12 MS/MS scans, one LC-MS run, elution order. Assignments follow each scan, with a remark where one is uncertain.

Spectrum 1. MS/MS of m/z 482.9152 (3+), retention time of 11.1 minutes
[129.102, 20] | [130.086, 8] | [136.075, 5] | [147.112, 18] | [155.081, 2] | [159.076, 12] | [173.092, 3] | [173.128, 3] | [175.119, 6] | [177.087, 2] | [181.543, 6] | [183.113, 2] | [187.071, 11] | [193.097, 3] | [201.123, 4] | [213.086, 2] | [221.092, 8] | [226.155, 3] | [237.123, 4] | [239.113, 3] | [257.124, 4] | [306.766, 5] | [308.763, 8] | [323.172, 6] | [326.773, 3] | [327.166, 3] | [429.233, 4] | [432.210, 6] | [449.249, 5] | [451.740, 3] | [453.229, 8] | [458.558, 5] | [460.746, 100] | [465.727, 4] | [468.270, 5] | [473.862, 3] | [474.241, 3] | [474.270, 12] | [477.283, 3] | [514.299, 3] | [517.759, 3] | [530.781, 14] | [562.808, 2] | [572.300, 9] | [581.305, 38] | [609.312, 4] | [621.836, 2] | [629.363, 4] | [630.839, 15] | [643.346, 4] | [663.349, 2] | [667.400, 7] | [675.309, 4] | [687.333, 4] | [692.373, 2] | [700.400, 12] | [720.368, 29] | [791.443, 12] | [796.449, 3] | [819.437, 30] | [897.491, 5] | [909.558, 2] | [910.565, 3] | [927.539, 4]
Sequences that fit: {"DAVTYTEHAK(+27.99)RK": "80%"}
Fragment annotation: [(147.112, "y1+"), (667.400, "y5+"), (796.449, "y6+"), (897.491, "y7+"), (449.249, "y7++"), (530.781, "y8++"), (581.305, "y9++"), (630.839, "y10++"), (187.071, "b2+"), (129.102, "y1-H2O+"), (130.086, "y1-NH3+"), (572.300, "y9-H2O++"), (621.836, "y10-H2O++"), (159.076, "a2+"), (136.075, "imm Y")]

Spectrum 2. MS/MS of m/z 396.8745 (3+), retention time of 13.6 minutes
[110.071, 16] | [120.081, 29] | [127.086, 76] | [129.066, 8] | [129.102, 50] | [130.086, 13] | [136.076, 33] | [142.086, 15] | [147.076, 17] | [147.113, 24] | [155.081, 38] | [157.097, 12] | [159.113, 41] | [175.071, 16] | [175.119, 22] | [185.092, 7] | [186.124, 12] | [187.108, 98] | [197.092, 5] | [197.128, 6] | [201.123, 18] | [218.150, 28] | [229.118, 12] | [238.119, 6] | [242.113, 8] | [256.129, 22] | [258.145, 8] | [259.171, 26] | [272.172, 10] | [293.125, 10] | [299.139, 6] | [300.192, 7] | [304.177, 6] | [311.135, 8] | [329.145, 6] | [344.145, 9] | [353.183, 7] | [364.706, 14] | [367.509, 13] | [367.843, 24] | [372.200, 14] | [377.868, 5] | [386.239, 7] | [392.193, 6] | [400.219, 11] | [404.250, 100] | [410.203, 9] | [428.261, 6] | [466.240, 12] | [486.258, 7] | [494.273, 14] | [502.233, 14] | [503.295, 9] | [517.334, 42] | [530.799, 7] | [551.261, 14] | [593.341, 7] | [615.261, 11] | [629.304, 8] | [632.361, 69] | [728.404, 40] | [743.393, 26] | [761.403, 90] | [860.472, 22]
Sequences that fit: {"GPSSVEDIK(+58.01)AK": "75%"}
Fragment annotation: [(147.113, "y1+"), (218.150, "y2+"), (404.250, "y3+"), (517.334, "y4+"), (259.171, "y4++"), (632.361, "y5+"), (761.403, "y6+"), (860.472, "y7+"), (377.868, "y10+++"), (155.081, "b2+"), (242.113, "b3+"), (329.145, "b4+"), (129.102, "y1-H2O+"), (130.086, "y1-NH3+"), (201.123, "y2-NH3+"), (386.239, "y3-H2O+"), (743.393, "y6-H2O+"), (372.200, "y6-H2O++"), (311.135, "b4-H2O+"), (410.203, "b5-H2O+"), (127.086, "a2+"), (147.076, "internal SS-CO"), (157.097, "internal PS-CO"), (159.113, "internal SV-CO"), (175.071, "internal SS"), (185.092, "internal PS"), (187.108, "internal SV"), (229.118, "internal VE"), (258.145, "internal K(+58.01)A"), (300.192, "internal IK(+58.01)"), (344.145, "internal VED"), (486.258, "internal DIK(+58.01)A"), (615.261, "internal PSSVED")]

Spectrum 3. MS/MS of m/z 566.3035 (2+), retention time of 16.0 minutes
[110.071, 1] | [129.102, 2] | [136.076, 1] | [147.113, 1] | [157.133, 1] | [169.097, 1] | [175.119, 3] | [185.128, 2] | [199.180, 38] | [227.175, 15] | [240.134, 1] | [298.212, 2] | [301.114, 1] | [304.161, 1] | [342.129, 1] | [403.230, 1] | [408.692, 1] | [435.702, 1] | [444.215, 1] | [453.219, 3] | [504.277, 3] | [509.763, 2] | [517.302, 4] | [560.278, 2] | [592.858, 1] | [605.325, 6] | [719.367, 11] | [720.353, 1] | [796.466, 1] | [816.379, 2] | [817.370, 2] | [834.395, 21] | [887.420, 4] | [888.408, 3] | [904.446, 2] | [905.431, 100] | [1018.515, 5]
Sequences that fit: {"LIAN(+0.98)NTTVER": "75%", "LIANN(+0.98)TTVER": "20%"}
Protein: Actin-like protein 6A (ACTL6A, O96019); Organism: Homo sapiens
Fragment annotation for the first candidate: [(175.119, "y1+"), (304.161, "y2+"), (403.230, "y3+"), (504.277, "y4+"), (605.325, "y5+"), (719.367, "y6+"), (834.395, "y7+"), (905.431, "y8+"), (453.219, "y8++"), (1018.515, "y9+"), (509.763, "y9++"), (227.175, "b2+"), (298.212, "b3+"), (816.379, "y7-H2O+"), (817.370, "y7-NH3+"), (408.692, "y7-H2O++"), (887.420, "y8-H2O+"), (888.408, "y8-NH3+"), (444.215, "y8-H2O++"), (199.180, "a2+"), (157.133, "internal IA-CO"), (185.128, "internal IA"), (301.114, "internal AN(+0.98)N")]

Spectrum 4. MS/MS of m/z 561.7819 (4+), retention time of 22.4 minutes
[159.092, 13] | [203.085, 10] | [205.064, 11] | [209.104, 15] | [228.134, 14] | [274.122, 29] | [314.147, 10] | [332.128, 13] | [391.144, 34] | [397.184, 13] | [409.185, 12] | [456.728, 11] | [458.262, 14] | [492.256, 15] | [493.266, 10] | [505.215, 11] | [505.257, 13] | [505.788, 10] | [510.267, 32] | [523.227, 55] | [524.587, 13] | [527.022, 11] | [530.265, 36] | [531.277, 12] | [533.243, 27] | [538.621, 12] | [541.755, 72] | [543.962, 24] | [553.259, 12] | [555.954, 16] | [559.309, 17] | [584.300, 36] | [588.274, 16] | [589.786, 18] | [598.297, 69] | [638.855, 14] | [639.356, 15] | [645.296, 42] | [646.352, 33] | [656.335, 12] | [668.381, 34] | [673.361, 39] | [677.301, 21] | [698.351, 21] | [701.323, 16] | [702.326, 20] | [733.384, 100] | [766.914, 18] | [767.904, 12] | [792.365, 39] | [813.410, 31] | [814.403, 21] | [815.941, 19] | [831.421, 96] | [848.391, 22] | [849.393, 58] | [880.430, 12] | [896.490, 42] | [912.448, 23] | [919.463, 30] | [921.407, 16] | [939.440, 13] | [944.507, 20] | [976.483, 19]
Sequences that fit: {"HAAENPGKYNILGTNTIM(+57.02)DK": "35%"}
Fragment annotation: [(209.104, "b2+"), (409.185, "b4+"), (523.227, "b5+"), (677.301, "b7+"), (541.755, "b10++"), (598.297, "b11++"), (505.215, "b5-H2O+"), (533.243, "b10-NH3++"), (589.786, "b11-NH3++")]

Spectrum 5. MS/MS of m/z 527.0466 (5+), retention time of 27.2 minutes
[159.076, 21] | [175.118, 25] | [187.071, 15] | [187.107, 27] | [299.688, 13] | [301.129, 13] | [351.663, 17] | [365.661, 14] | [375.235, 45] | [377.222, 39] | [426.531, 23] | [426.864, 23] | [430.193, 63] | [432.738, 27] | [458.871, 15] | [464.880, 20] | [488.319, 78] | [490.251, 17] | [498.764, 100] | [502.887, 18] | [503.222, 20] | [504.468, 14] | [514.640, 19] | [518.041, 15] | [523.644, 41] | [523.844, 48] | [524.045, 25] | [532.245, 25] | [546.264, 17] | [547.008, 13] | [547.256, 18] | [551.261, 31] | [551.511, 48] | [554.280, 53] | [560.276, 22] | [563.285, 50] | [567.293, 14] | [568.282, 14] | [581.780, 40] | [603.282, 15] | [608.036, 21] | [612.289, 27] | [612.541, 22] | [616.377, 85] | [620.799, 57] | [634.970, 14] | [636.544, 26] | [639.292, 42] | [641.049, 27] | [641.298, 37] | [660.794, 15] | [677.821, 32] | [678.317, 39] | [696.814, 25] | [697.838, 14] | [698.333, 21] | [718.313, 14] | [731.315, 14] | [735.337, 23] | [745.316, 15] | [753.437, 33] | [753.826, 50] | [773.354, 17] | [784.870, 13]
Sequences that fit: {"ADKDYHFK(+58.01)VDNDENEHQLSLR": "65%", "ADK(+58.01)DYHFKVDNDENEHQLSLR": "5%"}
Fragment annotation for the first candidate: [(175.118, "y1+"), (375.235, "y3+"), (488.319, "y4+"), (616.377, "y5+"), (753.437, "y6+"), (377.222, "y6++"), (498.764, "y8++"), (563.285, "y9++"), (620.799, "y10++"), (677.821, "y11++"), (735.337, "y12++"), (784.870, "y13++"), (187.071, "b2+"), (430.193, "b4+"), (365.661, "b6++"), (532.245, "b8++"), (581.780, "b9++"), (639.292, "b10++"), (426.531, "b10+++"), (753.826, "b12++"), (502.887, "b12+++"), (299.688, "y5-H2O++"), (432.738, "y7-H2O++"), (490.251, "y8-NH3++"), (554.280, "y9-H2O++"), (612.289, "y10-NH3++"), (745.316, "b12-NH3++"), (159.076, "a2+"), (523.644, "prec-NH3^5"), (301.129, "internal YH"), (426.864, "b10+++ 13C"), (503.222, "b12+++ 13C"), (523.844, "prec-NH3^5 13C"), (524.045, "prec-NH3^5 13C2"), (678.317, "y11++ 13C")]

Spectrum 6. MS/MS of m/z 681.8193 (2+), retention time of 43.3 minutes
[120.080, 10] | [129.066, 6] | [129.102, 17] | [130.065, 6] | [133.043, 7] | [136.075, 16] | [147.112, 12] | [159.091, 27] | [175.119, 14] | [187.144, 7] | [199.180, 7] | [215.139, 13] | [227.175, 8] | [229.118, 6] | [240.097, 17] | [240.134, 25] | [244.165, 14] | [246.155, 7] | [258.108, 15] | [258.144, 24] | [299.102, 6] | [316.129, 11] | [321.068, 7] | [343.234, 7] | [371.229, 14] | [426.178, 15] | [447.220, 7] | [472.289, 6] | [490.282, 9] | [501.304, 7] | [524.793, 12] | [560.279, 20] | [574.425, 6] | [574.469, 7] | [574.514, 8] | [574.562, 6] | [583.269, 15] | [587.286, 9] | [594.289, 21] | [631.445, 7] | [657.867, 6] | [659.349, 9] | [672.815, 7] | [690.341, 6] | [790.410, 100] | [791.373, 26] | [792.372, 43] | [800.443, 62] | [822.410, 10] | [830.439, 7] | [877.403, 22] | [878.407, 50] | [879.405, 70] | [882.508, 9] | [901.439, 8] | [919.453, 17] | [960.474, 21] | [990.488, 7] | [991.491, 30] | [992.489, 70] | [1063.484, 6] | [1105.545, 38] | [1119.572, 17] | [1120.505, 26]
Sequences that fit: {"EQWEPVFQN(+0.98)GK": "85%", "EQWEPVFQ(+0.98)NGK": "15%"}
Modifications: deamidation on N9; Elemental formula: C62H87N15O20; Calculated mass: 1361.6252 Da; Cleavages seen: 6 of 10; Protein: Protein FRG1 (FRG1, Q14331); Organism: Homo sapiens
Fragment annotation for the first candidate: [(147.112, "y1+"), (447.220, "y4+"), (594.289, "y5+"), (790.410, "y7+"), (919.453, "y8+"), (258.108, "b2+"), (129.102, "y1-H2O+"), (901.439, "y8-H2O+"), (240.097, "b2-H2O+"), (426.178, "b3-H2O+"), (672.815, "prec-H2O++"), (587.286, "internal PVFQN(+0.98)"), (120.080, "imm F"), (159.091, "imm W")]

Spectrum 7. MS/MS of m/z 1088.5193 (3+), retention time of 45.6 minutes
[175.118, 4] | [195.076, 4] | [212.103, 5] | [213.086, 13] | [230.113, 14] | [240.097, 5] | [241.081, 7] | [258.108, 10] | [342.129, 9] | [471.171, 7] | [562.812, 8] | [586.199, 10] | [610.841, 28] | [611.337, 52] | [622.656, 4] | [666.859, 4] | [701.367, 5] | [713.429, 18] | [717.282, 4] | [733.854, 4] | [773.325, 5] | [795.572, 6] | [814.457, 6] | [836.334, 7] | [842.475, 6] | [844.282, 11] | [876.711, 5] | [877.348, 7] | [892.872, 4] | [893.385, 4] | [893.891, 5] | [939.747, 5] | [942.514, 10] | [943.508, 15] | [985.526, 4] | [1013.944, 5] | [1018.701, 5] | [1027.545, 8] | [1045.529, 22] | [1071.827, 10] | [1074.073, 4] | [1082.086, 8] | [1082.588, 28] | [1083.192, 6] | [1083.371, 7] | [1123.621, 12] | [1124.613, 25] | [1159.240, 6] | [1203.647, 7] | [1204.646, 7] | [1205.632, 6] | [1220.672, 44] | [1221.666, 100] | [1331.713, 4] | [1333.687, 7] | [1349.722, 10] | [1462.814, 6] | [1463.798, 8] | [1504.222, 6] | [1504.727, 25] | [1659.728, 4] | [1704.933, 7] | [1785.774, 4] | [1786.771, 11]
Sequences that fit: {"QEPDEEDEEPPHQQLLQPPGQQ(+0.98)PSQLLR": "85%"}
Modifications: deamidation on Q22; Elemental formula: C139H215N39O52; Calculated mass: 3262.5378 Da; Cleavages seen: 10 of 27; Protein: Transcription factor SOX-11 (SOX11, P35716); Organism: Homo sapiens
Fragment annotation: [(175.118, "y1+"), (713.429, "y6+"), (842.475, "y7+"), (1027.545, "y9+"), (1124.613, "y10+"), (562.812, "y10++"), (1221.666, "y11+"), (611.337, "y11++"), (1349.722, "y12+"), (1462.814, "y13+"), (1082.086, "y19++"), (258.108, "b2+"), (1203.647, "y11-H2O+"), (1204.646, "y11-NH3+"), (1331.713, "y12-H2O+"), (666.859, "y12-NH3++"), (240.097, "b2-H2O+"), (241.081, "b2-NH3+"), (1083.371, "b9-H2O+"), (836.334, "b14-NH3++"), (892.872, "b15-NH3++"), (230.113, "a2+"), (213.086, "internal PD"), (342.129, "internal EPD"), (471.171, "internal EPDE"), (586.199, "internal PDEED")]

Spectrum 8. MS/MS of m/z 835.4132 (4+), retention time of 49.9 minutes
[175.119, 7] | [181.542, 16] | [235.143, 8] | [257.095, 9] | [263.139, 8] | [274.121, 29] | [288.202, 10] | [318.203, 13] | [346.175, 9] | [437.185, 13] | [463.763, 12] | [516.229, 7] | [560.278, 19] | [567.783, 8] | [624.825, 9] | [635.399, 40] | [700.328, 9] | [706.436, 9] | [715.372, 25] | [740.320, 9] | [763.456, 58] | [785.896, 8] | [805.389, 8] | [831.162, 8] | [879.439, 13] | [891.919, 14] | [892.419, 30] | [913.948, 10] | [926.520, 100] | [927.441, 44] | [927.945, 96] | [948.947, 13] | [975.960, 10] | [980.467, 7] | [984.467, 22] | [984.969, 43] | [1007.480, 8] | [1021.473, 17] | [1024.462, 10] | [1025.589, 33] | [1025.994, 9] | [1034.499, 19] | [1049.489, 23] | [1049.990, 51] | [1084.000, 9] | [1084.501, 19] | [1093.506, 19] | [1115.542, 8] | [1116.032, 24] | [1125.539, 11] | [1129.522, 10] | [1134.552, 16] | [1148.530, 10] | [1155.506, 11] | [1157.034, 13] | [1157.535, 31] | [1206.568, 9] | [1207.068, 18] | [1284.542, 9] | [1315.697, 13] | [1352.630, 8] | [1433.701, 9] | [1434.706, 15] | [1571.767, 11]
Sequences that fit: {"FERPQYAEILADHPDAPM(+15.99)SQVYGAPHLLR via the M+1 peak": "85%", "FERPQYAEILADHPDAPM(+15.99)SQ(+0.98)VYGAPHLLR": "5%"}
Modifications: oxidation on M18; Elemental formula: C150H225N41O44S; Calculated mass: 3336.6350 Da; Cleavages seen: 14 of 28; Protein: Mortality factor 4-like protein 1 (MORF4L1, Q9UBU8); Organism: Homo sapiens
Fragment annotation for the first candidate: [(175.119, "y1+"), (288.202, "y2+"), (635.399, "y5+"), (318.203, "y5++"), (706.436, "y6+"), (763.456, "y7+"), (926.520, "y8+"), (463.763, "y8++"), (1025.589, "y9+"), (1021.473, "b8+"), (1134.552, "b9+"), (567.783, "b9++"), (1433.701, "b12+"), (891.919, "b15++"), (927.441, "b16++"), (975.960, "b17++"), (1049.489, "b18++"), (1157.034, "b20++"), (1206.568, "b21++"), (1084.000, "b19-H2O++"), (1084.501, "b19-NH3++"), (1148.530, "b20-NH3++"), (235.143, "internal VY-CO"), (263.139, "internal VY"), (892.419, "b15++ 13C"), (927.945, "b16++ 13C"), (1049.990, "b18++ 13C"), (1157.535, "b20++ 13C"), (1207.068, "b21++ 13C"), (1434.706, "b12+ 13C")]

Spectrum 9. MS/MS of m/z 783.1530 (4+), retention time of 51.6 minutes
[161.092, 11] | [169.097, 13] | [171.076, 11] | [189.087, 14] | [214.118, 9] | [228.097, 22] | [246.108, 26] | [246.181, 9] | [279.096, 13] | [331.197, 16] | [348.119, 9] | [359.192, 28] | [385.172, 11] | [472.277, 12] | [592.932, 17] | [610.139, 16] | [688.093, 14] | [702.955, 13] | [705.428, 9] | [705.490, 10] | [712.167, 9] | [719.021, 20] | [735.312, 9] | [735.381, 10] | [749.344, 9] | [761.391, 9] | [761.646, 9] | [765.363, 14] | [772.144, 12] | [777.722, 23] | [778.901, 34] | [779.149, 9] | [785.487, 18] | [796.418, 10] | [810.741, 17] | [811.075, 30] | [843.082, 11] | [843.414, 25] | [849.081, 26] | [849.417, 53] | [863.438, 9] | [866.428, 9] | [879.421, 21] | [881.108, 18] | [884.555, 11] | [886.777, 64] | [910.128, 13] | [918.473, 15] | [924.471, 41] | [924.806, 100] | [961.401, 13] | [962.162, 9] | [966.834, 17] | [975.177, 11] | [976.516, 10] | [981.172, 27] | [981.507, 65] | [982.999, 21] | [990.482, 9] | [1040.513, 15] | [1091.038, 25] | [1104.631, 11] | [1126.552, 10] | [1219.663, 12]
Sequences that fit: {"STGLILDSGATHTTAIPVHDGYVLQQGIVK plus a calcium ion in place of two protons (+37.947 Da), site not determined": "40%"}
Fragment annotation: [(246.181, "y2+"), (785.487, "y7+"), (884.555, "y8+"), (1104.631, "y10+"), (810.741, "y23+++"), (849.081, "y24+++"), (886.777, "y25+++"), (924.471, "y26+++"), (981.172, "y28+++"), (189.087, "b2+"), (246.108, "b3+"), (359.192, "b4+"), (472.277, "b5+"), (749.344, "b22+++"), (171.076, "b2-H2O+"), (228.097, "b3-H2O+"), (761.391, "b16-H2O++"), (161.092, "a2+"), (331.197, "a4+"), (778.901, "prec-NH3++++"), (779.149, "prec-NH3++++ 13C"), (811.075, "y23+++ 13C"), (849.417, "y24+++ 13C"), (924.806, "y26+++ 13C"), (981.507, "y28+++ 13C")]

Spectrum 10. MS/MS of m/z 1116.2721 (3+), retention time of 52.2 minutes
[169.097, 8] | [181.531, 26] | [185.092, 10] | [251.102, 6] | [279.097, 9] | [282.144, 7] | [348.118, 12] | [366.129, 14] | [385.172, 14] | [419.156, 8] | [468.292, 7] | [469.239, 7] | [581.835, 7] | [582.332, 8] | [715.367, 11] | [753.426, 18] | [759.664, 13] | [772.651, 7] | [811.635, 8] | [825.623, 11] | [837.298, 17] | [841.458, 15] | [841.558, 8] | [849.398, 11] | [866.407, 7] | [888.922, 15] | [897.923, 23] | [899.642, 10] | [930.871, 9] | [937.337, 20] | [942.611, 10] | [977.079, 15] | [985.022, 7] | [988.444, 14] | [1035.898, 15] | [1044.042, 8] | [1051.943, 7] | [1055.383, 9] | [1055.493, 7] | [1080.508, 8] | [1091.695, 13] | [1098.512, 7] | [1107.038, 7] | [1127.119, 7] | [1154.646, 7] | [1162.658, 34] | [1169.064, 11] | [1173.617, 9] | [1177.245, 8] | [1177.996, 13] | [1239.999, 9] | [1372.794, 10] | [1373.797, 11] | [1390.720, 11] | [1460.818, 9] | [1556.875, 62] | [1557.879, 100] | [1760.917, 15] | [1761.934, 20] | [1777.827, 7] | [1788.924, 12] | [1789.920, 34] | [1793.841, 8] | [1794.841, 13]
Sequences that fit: {"GSVPSPSPRPQALDATQVPSPLPLAQPSTPPVR via the M+2 peak": "60%"}
Fragment annotation: [(468.292, "y4+"), (753.426, "y7+"), (1162.658, "y11+"), (581.835, "y11++"), (1372.794, "y13+"), (1556.875, "y15+"), (1788.924, "b18+"), (582.332, "y11++ 13C"), (1373.797, "y13+ 13C"), (1557.879, "y15+ 13C"), (1789.920, "b18+ 13C")]

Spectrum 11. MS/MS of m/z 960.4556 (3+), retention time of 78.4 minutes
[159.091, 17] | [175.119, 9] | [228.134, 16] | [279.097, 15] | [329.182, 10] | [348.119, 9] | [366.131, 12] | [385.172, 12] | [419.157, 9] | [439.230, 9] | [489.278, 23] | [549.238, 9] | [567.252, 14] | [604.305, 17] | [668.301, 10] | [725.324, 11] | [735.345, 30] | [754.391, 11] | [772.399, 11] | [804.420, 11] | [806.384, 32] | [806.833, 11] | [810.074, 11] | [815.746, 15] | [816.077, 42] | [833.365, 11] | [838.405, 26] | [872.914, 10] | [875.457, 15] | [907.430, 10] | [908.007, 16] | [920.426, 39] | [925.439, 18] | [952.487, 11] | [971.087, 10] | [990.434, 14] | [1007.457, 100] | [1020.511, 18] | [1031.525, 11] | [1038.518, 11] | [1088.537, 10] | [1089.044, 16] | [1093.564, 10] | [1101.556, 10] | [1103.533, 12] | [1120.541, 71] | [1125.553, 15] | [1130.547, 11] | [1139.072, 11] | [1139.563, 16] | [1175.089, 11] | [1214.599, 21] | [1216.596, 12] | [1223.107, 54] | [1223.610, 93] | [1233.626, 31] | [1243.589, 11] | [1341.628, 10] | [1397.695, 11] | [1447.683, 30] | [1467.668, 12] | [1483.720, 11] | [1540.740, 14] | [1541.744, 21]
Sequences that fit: {"GHADSVTGLSLSSEGS(-18.01)YLLSNAM(+15.99)DNTVR": "20%", "GHADSVTGLSLSSEGSYLLS(-18.01)NAM(+15.99)DNTVR": "15%"}
Fragment annotation for the first candidate: [(175.119, "y1+"), (489.278, "y4+"), (604.305, "y5+"), (567.252, "b6+"), (668.301, "b7+"), (725.324, "b8+"), (838.405, "b9+"), (925.439, "b10+"), (1038.518, "b11+"), (1125.553, "b12+"), (1341.628, "b14+"), (1467.668, "b16+"), (549.238, "b6-H2O+"), (907.430, "b10-H2O+"), (1020.511, "b11-H2O+")]

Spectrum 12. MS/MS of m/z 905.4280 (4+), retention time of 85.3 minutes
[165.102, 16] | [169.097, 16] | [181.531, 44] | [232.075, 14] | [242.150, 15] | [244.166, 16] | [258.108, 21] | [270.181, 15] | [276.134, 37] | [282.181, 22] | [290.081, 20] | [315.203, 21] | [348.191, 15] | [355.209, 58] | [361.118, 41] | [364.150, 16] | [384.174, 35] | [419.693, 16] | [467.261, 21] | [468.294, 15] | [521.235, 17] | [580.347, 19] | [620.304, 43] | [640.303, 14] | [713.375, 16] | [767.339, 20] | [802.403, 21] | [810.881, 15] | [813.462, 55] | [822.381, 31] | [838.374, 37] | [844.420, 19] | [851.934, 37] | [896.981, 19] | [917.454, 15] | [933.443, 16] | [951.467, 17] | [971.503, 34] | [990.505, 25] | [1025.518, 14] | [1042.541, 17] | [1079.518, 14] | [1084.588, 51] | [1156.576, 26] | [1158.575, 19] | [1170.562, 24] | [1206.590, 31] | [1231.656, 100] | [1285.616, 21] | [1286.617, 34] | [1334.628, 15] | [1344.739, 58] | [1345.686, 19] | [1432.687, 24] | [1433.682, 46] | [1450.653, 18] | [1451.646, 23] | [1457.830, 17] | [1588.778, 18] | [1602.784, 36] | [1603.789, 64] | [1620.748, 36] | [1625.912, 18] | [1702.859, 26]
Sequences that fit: no reliable match

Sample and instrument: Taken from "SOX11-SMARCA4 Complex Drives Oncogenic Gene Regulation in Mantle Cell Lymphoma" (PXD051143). Derived from Homo sapiens. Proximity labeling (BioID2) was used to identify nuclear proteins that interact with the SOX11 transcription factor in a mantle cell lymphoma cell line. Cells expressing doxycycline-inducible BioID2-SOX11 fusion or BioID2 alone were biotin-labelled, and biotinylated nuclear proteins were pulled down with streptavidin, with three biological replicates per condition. Sample details: strain: JVM2; material: nuclear protein extract; genotype: BioID2-SOX11 fusion; treatment: doxycycline 0.1 ug/mL and biotin 50 uM; time: 24 h; extract: streptavidin pull-down of biotinylated proteins. Peptides were generated by digestion with trypsin. MS/MS on Orbitrap Fusion Lumos, fragmentation by HCD.